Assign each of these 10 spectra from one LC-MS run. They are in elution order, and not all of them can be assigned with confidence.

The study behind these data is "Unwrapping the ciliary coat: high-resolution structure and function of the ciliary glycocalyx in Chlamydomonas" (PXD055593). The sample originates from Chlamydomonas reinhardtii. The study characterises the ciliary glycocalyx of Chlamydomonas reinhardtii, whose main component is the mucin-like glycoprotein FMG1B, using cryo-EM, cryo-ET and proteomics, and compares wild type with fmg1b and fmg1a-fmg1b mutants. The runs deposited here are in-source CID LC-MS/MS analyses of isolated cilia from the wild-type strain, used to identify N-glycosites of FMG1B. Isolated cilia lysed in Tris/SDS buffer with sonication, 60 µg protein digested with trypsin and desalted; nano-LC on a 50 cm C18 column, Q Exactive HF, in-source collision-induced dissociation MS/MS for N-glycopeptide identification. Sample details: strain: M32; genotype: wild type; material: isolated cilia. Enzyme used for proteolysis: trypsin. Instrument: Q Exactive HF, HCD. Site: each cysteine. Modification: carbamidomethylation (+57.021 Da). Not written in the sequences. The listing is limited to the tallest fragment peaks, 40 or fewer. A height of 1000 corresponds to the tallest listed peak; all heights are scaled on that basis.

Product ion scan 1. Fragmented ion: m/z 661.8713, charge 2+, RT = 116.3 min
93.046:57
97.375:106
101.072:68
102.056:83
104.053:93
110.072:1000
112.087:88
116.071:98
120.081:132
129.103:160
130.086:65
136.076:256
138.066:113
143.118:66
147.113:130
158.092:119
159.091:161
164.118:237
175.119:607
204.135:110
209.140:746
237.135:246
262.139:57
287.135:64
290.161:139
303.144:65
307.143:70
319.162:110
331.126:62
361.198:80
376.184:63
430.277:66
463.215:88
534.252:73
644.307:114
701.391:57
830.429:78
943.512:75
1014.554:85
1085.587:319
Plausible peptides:
* HVAAEAAAAAAAVAK isolated at M+1	fairly confident, 90%
Chemical formula: C57H96N18O18 | Bonds covered: 4 of 14 | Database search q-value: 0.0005 | Source protein: Tbc2 translation factor, chloroplastic (CHLRE_13g603250v5, A0A2K3D182) | Location: 1464-1478 | Measured neutral mass: 1321.728 Da (M+1 peak) | Stretches of unproven order: H1-V2, E5-A14
Explained peaks:
m/z 147.113: y1
m/z 943.512: y11
m/z 1014.554: y12
m/z 1085.587: y13
m/z 237.135: b2
m/z 129.103: y1-H2O
m/z 130.086: y1-NH3
m/z 290.161: b3-H2O
m/z 361.198: b4-H2O
m/z 209.140: a2
m/z 102.056: immonium E
m/z 110.072: immonium H

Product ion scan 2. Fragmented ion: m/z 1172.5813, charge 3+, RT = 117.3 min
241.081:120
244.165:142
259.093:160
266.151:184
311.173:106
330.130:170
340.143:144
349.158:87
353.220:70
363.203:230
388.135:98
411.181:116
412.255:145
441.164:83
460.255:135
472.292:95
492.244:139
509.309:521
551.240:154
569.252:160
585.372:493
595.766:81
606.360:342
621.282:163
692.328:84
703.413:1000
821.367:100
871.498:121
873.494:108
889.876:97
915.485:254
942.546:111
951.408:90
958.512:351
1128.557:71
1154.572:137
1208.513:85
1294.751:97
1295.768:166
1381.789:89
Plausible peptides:
* AMHAASPPPAEEAEEEEAAAAASPAIAAPAPPPPAPK isolated at M+3	fairly confident, 90%
Chemical formula: C154H238N40O52S | Bonds covered: 12 of 36 | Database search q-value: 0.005 | Source protein: Uncharacterized protein (CHLRE_11g477100v5, A0A2K3D8F0) | Location: 499-535 | Measured neutral mass: 3514.722 Da (M+3 peak) | Stretches of unproven order: A1-H3, A5-S6, P7-A22, P24-A27, P29-A30, P34-A35, P36-K37
Explained peaks:
m/z 244.165: y2
m/z 412.255: y4
m/z 509.309: y5
m/z 606.360: y6
m/z 703.413: y7
m/z 871.498: y9
m/z 942.546: y10
m/z 1294.751: y14
m/z 1381.789: y15
m/z 340.143: b3
m/z 411.181: b4
m/z 569.252: b6
m/z 551.240: b6-H2O
m/z 241.081: internal EE-H2O
m/z 259.093: internal EE
m/z 266.151: internal PPA
m/z 311.173: internal AAPA
m/z 330.130: internal AEE
m/z 353.220: internal PAIA
m/z 363.203: internal PPPA
m/z 388.135: internal EEE
m/z 460.255: internal PAPPP
m/z 492.244: internal PPPAE

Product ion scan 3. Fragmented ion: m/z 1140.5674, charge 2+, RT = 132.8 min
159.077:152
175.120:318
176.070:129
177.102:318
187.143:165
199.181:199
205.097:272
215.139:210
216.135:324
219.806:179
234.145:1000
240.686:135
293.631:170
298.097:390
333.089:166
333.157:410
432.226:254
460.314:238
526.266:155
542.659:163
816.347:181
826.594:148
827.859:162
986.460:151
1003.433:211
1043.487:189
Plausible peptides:
* GFQVCHSLGGGTGSGM[Oxidation]GTLLISK	fairly confident, 90%
Chemical formula: C96H158N28O32S2 | Bonds covered: 8 of 22 | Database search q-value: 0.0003 | Source protein: Tubulin beta-1/beta-2 chain (TUBB1, P04690) | Location: 132-154 | Measured neutral mass: 2279.120 Da | Specificity: one end was not made by the enzyme | Stretches of unproven order: G1-F2, C5-S7, L8-G9, G11-L19, S22-K23
Explained peaks:
m/z 234.145: y2
m/z 460.314: y4
m/z 205.097: b2
m/z 333.157: b3
m/z 432.226: b4
m/z 816.347: b7
m/z 986.460: b9
m/z 1043.487: b10
m/z 216.135: y2-H2O
m/z 177.102: a2
m/z 159.077: internal GT
m/z 187.143: internal TL-CO
m/z 215.139: internal TL
m/z 298.097: internal CH

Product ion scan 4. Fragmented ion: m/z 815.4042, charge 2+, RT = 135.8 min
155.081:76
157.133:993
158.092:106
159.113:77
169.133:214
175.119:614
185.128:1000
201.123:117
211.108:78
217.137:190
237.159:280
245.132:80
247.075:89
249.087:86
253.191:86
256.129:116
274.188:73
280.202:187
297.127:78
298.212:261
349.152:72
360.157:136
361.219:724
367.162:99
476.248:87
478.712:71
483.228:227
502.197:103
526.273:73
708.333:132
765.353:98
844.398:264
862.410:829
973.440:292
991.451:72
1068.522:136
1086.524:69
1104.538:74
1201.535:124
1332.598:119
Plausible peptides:
* AILMD[Dehydrated]LEPGTMDSVR	fairly confident, 85%
Chemical formula: C69H116N18O23S2 | Bonds covered: 12 of 14 | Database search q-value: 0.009 | Source protein: Tubulin beta-1/beta-2 chain (TUBB1, P04690) | Location: 63-77 | Measured neutral mass: 1628.794 Da | Stretches of unproven order: A1-I2, T10-M11
Explained peaks:
m/z 175.119: y1
m/z 274.188: y2
m/z 361.219: y3
m/z 476.248: y4
m/z 708.333: y6
m/z 765.353: y7
m/z 862.410: y8
m/z 991.451: y9
m/z 1104.538: y10
m/z 1201.535: y11
m/z 1332.598: y12
m/z 185.128: b2
m/z 298.212: b3
m/z 526.273: b5
m/z 158.092: y1-NH3
m/z 844.398: y8-H2O
m/z 973.440: y9-H2O
m/z 1086.524: y10-H2O
m/z 280.202: b3-H2O
m/z 157.133: a2
m/z 155.081: internal PG
m/z 211.108: internal D[Dehydrated]L
m/z 217.137: internal LM-CO
m/z 245.132: internal LM
m/z 247.075: internal MD
m/z 256.129: internal PGT
m/z 502.197: internal PGTMD

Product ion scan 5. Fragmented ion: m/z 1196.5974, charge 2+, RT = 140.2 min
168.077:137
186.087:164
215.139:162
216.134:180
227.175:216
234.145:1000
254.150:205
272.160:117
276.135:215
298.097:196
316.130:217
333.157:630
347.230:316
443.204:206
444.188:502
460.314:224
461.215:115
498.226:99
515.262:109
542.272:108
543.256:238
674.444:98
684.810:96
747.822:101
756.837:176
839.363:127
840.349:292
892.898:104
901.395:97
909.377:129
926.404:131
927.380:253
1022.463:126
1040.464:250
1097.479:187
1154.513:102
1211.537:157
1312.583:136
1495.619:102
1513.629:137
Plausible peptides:
* QGFQVCHSLGGGTGSGMGTLLISK	fairly confident, 90%
Chemical formula: C101H166N30O33S2 | Bonds covered: 7 of 23 | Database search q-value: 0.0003 | Source protein: Tubulin beta-1/beta-2 chain (TUBB1, P04690) | Location: 131-154 | Measured neutral mass: 2391.180 Da | Specificity: one end was not made by the enzyme | Stretches of unproven order: Q1-G2, V5-G18, T19-L20, S23-K24
Explained peaks:
m/z 234.145: y2
m/z 347.230: y3
m/z 460.314: y4
m/z 674.444: y6
m/z 186.087: b2
m/z 333.157: b3
m/z 461.215: b4
m/z 216.134: y2-H2O
m/z 168.077: b2-H2O
m/z 316.130: b3-NH3
m/z 443.204: b4-H2O
m/z 444.188: b4-NH3
m/z 542.272: b5-H2O
m/z 543.256: b5-NH3
m/z 839.363: b7-H2O
m/z 840.349: b7-NH3
m/z 927.380: b8-NH3
m/z 1040.464: b9-NH3
m/z 1097.479: b10-NH3
m/z 1154.513: b11-NH3
m/z 1211.537: b12-NH3
m/z 1312.583: b13-NH3
m/z 684.810: b14-H2O 2+
m/z 756.837: b16-H2O 2+
m/z 901.395: b19-H2O 2+
m/z 215.139: internal TL
m/z 227.175: internal LL
m/z 254.150: internal GTL-H2O
m/z 272.160: internal GTL
m/z 276.135: internal FQ
m/z 298.097: internal CH

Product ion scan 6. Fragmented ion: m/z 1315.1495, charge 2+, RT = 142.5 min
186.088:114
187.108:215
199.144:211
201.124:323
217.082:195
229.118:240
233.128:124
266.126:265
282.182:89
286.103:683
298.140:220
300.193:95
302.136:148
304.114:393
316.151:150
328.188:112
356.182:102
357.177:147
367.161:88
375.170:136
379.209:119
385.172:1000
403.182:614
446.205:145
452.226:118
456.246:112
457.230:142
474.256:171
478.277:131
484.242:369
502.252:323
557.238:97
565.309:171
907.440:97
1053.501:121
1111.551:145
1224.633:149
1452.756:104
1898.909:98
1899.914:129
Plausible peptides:
* VSDTVVEPYNATLSVHQLVENADE	tentative, 60%
Measured neutral mass: 2628.284 Da
Explained peaks:
m/z 1899.914: y17
m/z 187.108: b2
m/z 302.136: b3
m/z 403.182: b4
m/z 502.252: b5
m/z 385.172: b4-H2O
m/z 484.242: b5-H2O
m/z 474.256: a5
m/z 282.182: internal TVV-H2O
m/z 286.103: internal SDT-H2O
m/z 298.140: internal DTV-H2O
m/z 300.193: internal TVV
m/z 304.114: internal SDT
m/z 316.151: internal DTV
m/z 328.188: internal VVE
m/z 375.170: internal PYN
m/z 379.209: internal HQL
m/z 446.205: internal PYNA
m/z 452.226: internal SVHQ
m/z 456.246: internal LVEN
m/z 478.277: internal VHQL

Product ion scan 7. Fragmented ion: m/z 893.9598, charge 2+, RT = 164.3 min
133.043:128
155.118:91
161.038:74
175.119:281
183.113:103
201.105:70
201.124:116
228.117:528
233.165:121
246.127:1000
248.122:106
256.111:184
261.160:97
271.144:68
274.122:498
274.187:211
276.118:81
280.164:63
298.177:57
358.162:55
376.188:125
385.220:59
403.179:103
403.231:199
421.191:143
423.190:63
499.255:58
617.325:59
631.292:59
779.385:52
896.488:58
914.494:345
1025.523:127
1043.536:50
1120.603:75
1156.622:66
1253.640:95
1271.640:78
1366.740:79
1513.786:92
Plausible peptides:
* CIFLD[Dehydrated]LEPTVVDEVR	fairly confident, 85%
Chemical formula: C80H127N19O25S | Bonds covered: 10 of 14 | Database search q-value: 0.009 | Measured neutral mass: 1785.905 Da | Stretches of unproven order: C1-I2, P8-V10, V11-D12
Explained peaks:
m/z 175.119: y1
m/z 274.187: y2
m/z 403.231: y3
m/z 617.325: y5
m/z 914.494: y8
m/z 1043.536: y9
m/z 1156.622: y10
m/z 1253.640: y11
m/z 1513.786: y13
m/z 274.122: b2
m/z 421.191: b3
m/z 631.292: b5
m/z 385.220: y3-H2O
m/z 896.488: y8-H2O
m/z 1025.523: y9-H2O
m/z 256.111: b2-H2O
m/z 403.179: b3-H2O
m/z 133.043: a1
m/z 246.127: a2
m/z 183.113: internal TV-H2O
m/z 201.124: internal TV
m/z 233.165: internal IF-CO
m/z 261.160: internal IF
m/z 280.164: internal PTV-H2O
m/z 298.177: internal PTV

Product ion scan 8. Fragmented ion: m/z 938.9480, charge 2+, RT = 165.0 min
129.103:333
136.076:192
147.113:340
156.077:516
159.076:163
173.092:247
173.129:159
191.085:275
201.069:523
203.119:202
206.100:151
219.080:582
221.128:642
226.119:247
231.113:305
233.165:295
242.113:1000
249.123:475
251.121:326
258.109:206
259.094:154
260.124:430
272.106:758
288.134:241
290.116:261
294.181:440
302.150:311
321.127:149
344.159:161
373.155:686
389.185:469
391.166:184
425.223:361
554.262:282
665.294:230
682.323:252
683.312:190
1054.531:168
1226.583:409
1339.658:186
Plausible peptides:
* MSATFIGN[Deamidated]STAIQEMFK	confident, 98%
Chemical formula: C82H129N19O27S2 | Bonds covered: 11 of 16 | Source protein: Tubulin beta-1/beta-2 chain (TUBB1, P04690) | Location: 363-379 | Measured neutral mass: 1875.881 Da | Stretches of unproven order: M1-S2, G7-N8, S9-I12
Explained peaks:
m/z 147.113: y1
m/z 294.181: y2
m/z 425.223: y3
m/z 554.262: y4
m/z 682.323: y5
m/z 1054.531: y9
m/z 1226.583: y11
m/z 1339.658: y12
m/z 219.080: b2
m/z 290.116: b3
m/z 391.166: b4
m/z 129.103: y1-H2O
m/z 665.294: y5-NH3
m/z 201.069: b2-H2O
m/z 272.106: b3-H2O
m/z 373.155: b4-H2O
m/z 191.085: a2
m/z 159.076: internal SA
m/z 173.092: internal AT
m/z 221.128: internal TF-CO
m/z 231.113: internal TF-H2O
m/z 242.113: internal SAT-H2O
m/z 249.123: internal TF
m/z 258.109: internal QE
m/z 260.124: internal SAT

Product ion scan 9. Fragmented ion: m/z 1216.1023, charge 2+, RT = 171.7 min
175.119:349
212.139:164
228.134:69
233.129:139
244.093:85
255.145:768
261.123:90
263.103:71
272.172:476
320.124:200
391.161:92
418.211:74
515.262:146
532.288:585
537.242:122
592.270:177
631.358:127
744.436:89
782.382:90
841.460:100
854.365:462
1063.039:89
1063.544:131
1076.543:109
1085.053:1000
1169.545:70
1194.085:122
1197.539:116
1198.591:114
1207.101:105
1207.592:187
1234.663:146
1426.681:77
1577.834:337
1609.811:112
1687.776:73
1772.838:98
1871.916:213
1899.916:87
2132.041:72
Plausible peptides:
* FDGALNVDITEFQTNLVPYPR with a sodium ion in place of a proton (+21.982 Da); the site is not settled	fairly confident, 90%
Measured neutral mass: 2430.190 Da
Explained peaks:
m/z 175.119: y1
m/z 272.172: y2
m/z 532.288: y4
m/z 631.358: y5
m/z 744.436: y6
m/z 1234.663: y10
m/z 1577.834: y13
m/z 1085.053: y19 2+
m/z 263.103: b2
m/z 320.124: b3
m/z 391.161: b4
m/z 854.365: b8
m/z 1197.539: b11
m/z 1899.916: b17
m/z 255.145: y2-NH3
m/z 418.211: y3-NH3
m/z 515.262: y4-NH3
m/z 841.460: y7-NH3
m/z 1076.543: y19-NH3 2+
m/z 1169.545: a11
m/z 1871.916: a17
m/z 1207.101: p-H2O 2+
m/z 1207.592: p-NH3 2+
m/z 228.134: internal LN
m/z 233.129: internal PY-CO
m/z 244.093: internal DGA
m/z 261.123: internal PY

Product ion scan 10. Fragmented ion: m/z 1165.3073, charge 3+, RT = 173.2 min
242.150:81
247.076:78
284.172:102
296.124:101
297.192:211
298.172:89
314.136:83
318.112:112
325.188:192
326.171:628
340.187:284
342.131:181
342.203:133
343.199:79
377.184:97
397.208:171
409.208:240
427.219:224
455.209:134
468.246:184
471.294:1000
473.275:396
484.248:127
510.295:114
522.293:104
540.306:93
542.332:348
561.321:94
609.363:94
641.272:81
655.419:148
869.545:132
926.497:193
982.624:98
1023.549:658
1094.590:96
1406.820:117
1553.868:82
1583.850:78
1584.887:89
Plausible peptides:
* TQFPLDTLPLDALVAALEPHALAAPPPSTAPGTAK isolated at M+2	tentative, 60%
Measured neutral mass: 3492.900 Da (M+2 peak)
Explained peaks:
m/z 473.275: y5
m/z 926.497: y10
m/z 1023.549: y11
m/z 1094.590: y12
m/z 1583.850: y17
m/z 377.184: b3
m/z 242.150: internal VAA
m/z 326.171: internal PLD
m/z 340.187: internal LEP
m/z 397.208: internal PLDA
m/z 427.219: internal PLDT
m/z 510.295: internal PLDAL
m/z 540.306: internal PLDTL
m/z 609.363: internal PLDALV